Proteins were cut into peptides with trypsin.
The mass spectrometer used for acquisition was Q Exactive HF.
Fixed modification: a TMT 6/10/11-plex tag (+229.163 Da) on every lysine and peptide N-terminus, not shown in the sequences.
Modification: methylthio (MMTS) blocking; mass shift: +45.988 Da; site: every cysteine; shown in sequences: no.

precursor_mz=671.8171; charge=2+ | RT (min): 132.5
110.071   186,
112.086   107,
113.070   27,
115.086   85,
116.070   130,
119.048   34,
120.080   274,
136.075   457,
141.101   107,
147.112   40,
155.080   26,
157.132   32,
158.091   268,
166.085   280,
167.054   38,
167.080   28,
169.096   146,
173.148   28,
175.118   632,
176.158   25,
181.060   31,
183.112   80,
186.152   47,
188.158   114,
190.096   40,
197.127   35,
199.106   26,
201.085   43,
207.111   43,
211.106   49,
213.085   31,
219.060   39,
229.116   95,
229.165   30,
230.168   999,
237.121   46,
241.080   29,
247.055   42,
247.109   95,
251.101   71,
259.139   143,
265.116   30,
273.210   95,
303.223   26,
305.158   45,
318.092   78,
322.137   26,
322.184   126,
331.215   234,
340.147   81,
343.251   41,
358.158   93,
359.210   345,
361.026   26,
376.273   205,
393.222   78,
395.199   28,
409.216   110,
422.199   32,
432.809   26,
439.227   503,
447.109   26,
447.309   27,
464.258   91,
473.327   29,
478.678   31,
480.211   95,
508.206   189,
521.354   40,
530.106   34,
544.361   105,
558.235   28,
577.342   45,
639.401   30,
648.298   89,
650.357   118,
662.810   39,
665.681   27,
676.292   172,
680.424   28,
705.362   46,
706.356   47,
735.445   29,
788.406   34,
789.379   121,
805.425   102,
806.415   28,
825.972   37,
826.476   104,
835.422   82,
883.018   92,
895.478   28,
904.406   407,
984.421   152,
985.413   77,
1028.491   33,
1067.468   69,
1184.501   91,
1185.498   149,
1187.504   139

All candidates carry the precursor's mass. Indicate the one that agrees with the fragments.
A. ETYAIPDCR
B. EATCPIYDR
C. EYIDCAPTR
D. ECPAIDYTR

Choice D (ECPAIDYTR). The counts of b and y ions that match are 3 for A, 3 for B, 4 for C and 10 for D.

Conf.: 99%
Explained peaks: 112.086 imm R-NH3, 136.075 imm Y, 158.091 y1-NH3, 175.118 y1, 230.168 whole tag, 259.139 y2-NH3, 318.092 internal-CPA, 331.215 a1, 359.210 b1, 409.216 y7-H2O(2+), 422.199 y3-NH3, 439.227 y3, 480.211 a2, 508.206 b2, 648.298 a4, 662.810 precursor-H2O(2+), 676.292 b4, 789.379 b5, 835.422 y7, 904.406 b6, 984.421 y8, 1067.468 b7